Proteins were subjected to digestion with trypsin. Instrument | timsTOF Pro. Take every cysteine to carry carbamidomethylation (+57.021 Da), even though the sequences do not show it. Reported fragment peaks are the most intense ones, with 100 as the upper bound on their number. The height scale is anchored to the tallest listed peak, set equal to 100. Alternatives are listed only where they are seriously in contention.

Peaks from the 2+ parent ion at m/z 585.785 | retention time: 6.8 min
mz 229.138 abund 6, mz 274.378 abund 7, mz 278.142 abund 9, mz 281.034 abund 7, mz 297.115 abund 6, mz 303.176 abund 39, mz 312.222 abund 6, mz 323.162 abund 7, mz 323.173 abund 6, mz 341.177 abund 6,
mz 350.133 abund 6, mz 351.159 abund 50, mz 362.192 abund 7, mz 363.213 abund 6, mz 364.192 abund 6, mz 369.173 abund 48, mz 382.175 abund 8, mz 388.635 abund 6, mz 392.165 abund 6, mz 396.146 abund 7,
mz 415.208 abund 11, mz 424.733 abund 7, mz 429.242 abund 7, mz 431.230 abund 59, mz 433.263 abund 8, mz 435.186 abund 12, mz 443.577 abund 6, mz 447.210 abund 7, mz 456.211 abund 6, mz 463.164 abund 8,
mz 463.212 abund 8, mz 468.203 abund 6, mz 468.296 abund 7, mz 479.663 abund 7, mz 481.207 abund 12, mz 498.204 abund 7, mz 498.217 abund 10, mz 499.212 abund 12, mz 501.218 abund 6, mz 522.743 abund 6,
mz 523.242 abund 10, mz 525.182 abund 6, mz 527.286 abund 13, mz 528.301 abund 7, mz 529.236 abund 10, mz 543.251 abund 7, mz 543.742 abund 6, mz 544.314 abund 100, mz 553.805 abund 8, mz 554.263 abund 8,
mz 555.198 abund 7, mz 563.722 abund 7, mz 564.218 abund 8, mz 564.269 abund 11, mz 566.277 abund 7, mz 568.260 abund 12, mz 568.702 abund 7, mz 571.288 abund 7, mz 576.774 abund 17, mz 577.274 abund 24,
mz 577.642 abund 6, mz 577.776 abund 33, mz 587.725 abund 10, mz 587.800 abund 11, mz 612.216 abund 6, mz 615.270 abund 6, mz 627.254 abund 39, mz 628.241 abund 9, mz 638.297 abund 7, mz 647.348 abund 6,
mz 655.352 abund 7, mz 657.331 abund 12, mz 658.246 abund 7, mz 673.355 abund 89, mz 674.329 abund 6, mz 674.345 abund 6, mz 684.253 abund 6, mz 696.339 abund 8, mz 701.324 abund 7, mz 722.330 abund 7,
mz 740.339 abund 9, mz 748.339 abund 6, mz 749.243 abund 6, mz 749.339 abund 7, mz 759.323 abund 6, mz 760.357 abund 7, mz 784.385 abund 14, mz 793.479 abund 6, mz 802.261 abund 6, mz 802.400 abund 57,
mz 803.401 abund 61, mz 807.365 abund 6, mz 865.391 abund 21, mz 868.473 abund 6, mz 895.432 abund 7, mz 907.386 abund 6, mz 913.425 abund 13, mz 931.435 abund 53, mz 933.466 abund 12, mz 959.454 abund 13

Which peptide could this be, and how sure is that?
{"[Gln->pyro-Glu]-QKEEELQGAR": "99%"}

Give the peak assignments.
303.176: y(3), 341.177: a(3), 351.159: b(3)-H2O, 369.173: b(3), 431.230: y(4), 463.212: b(8)^2, 498.217: b(4), 501.218: internal-EEEL, 527.286: y(5)-NH3, 544.314: y(5), 576.774: p-H2O^2, 577.274: p-NH3^2, 577.776: p-NH3^2+i, 627.254: b(5), 655.352: y(6)-H2O, 673.355: y(6), 722.330: b(6)-H2O, 740.339: b(6), 784.385: y(7)-H2O, 802.400: y(7), 913.425: y(8)-H2O, 931.435: y(8)

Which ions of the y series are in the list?
y3, y4, y5, y6, y7 and y8.

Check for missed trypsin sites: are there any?
The peptide has 1, after K2.

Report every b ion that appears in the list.
b3, b4, b5, b6 and b8.

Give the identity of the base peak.
The m/z 544.314 peak is y(5), meaning the last 5 residues (LQGAR), charge 1+.